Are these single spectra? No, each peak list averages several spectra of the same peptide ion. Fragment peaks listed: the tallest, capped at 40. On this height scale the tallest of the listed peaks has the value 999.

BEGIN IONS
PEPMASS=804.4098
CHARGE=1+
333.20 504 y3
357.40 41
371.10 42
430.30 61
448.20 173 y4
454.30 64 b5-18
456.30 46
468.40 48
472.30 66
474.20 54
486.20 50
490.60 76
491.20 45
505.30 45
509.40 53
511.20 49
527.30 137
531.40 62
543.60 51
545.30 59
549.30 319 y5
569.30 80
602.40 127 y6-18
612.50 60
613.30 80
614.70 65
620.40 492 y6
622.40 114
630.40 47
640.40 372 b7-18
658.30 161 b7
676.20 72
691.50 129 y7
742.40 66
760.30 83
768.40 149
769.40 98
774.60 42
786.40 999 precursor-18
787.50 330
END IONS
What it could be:
1. IAATDGEK, 0.99
Mods: none
Elemental formula: C33H57N9O14
Calculated mass: 803.4025 Da
Intensity explained: 59%
Bond coverage: 6 of 7
Protein: Polyribonucleotide nucleotidyltransferase (pnp, P05055)
Taxon: Escherichia coli
Residues whose order the peaks leave open: G6-E7

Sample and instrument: The sample is from Escherichia coli. Fragmentation | CID. Fragment m/z values are accurate only to about 0.5.